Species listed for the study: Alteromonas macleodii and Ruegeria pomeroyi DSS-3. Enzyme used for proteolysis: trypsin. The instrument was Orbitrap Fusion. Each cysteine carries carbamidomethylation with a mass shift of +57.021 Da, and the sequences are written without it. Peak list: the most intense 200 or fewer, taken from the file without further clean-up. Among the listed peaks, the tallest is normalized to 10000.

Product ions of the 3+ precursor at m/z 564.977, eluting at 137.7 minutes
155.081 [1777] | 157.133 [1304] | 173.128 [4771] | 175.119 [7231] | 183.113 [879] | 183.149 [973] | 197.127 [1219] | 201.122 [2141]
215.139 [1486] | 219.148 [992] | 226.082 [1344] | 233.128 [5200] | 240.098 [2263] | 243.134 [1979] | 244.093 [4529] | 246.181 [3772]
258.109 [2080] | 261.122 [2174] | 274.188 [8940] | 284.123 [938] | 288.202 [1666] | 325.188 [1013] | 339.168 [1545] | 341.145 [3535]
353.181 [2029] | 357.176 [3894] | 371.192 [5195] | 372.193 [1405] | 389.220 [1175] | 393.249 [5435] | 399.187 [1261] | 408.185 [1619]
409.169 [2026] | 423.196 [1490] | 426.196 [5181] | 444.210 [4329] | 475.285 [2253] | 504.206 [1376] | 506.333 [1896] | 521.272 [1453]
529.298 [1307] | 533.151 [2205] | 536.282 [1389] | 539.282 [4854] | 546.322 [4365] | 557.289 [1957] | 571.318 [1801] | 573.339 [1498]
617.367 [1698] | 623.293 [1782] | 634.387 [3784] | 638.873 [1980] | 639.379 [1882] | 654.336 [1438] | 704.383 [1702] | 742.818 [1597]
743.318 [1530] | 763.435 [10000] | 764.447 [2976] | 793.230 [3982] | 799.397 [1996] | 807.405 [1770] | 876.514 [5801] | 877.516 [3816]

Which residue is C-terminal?
Lysine (K).

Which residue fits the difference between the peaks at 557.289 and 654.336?
A difference of 97.047 is observed; it matches proline (P), residue mass 97.053.

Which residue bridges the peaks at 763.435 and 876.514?
Observed 113.079, residue mass 113.084, matched to leucine or isoleucine (L/I).

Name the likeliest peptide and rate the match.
{"QDISLPYLEQLFVK": 0.99}

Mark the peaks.
246.181,y2
393.249,y3
197.127,y3 2+
506.333,y4
634.387,y5
763.435,y6
876.514,y7
244.093,b2
357.176,b3
444.210,b4
557.289,b5
654.336,b6
617.367,y5-NH3
226.082,b2-H2O
339.168,b3-H2O
426.196,b4-H2O
539.282,b5-H2O
799.397,b7-H2O
529.298,a5
173.128,internal IS-CO
183.113,internal IS-H2O
201.122,internal IS
215.139,internal LE-CO
233.128,internal PY-CO
240.098,internal EQ-H2O
243.134,internal LE
258.109,internal EQ
261.122,internal PY
353.181,internal LEQ-H2O
371.192,internal LEQ
389.220,internal QLF
372.193,internal LEQ M+1
877.516,y7 M+1

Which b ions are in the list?
b2, b3, b4, b5 and b6.